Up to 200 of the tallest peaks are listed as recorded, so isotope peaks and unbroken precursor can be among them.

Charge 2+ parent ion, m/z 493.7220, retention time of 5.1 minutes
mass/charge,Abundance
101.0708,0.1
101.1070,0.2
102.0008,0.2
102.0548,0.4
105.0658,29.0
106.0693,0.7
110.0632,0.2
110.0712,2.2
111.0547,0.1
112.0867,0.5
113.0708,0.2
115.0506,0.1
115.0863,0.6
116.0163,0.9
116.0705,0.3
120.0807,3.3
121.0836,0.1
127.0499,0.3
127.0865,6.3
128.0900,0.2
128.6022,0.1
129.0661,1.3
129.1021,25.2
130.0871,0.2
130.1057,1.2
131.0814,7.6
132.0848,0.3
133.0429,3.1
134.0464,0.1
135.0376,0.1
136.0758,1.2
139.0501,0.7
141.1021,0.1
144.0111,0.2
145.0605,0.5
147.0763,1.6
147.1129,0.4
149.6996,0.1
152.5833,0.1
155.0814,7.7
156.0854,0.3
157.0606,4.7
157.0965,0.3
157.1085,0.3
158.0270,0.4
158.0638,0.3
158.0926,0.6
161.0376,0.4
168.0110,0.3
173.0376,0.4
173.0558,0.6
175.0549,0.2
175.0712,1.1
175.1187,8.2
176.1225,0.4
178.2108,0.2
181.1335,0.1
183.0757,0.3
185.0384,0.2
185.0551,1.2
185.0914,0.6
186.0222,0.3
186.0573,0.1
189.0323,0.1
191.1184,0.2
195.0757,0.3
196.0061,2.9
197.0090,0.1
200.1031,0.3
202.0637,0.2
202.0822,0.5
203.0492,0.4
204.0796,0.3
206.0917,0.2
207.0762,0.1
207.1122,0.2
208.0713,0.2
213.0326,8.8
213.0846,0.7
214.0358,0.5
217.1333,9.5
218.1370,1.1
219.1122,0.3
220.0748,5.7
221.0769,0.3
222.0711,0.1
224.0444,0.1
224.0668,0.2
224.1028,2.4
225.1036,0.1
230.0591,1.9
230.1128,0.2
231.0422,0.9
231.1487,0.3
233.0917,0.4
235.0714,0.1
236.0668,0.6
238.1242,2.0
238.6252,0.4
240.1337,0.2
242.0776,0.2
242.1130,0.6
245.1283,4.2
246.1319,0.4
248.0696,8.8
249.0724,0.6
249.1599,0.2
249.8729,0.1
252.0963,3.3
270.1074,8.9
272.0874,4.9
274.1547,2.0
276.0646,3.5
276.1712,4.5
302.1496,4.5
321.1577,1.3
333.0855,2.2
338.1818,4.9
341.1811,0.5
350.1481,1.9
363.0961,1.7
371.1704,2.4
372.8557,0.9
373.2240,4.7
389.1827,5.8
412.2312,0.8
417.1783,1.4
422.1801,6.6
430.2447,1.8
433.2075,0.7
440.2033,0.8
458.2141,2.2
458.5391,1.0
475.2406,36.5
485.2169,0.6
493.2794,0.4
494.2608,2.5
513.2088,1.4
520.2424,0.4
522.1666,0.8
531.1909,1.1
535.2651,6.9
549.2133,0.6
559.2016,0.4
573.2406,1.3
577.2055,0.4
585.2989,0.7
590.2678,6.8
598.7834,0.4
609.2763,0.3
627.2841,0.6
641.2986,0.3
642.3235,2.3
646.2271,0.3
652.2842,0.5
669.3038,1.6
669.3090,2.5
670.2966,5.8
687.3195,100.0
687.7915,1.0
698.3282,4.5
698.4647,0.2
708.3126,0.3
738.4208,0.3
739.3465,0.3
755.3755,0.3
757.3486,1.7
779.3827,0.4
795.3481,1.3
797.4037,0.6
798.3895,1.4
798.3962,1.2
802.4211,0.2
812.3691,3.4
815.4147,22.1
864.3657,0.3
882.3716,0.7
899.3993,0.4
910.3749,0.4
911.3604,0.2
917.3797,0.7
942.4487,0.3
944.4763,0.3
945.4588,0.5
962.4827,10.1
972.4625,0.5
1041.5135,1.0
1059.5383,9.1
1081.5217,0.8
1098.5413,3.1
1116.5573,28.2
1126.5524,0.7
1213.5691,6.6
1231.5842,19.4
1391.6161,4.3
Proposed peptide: SSNYLSC[Carbamidomethyl]R
Chance of being right: 90%
Precursor error: +0.7 ppm; Share of listed intensity explained: 9%; Bond coverage: 6 of 7; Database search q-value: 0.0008; Precursor neutral mass: 985.429 Da
Explained peaks: 175.1187 = y1, 535.2651 = y4, 422.1801 = y3, 272.0874 = b3-NH3, 157.0606 = b2-H2O, 698.3282 = y5, 812.3691 = y6, 133.0429 = immonium C(cam), 147.0763 = a2, 795.3481 = y6-NH3, 136.0758 = immonium Y, 175.0712 = b2, 882.3716 = y7-NH3, 158.0926 = y1-NH3, 112.0867 = immonium R-NH3, 176.1225 = y1 isotope, 899.3993 = y7, 157.1085 = y1-H2O, 134.0464 = immonium C(cam) isotope

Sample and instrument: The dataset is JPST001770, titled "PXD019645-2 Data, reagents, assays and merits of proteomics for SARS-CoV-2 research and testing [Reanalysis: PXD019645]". Digest: trypsin. Instrument of acquisition: Orbitrap Fusion Lumos.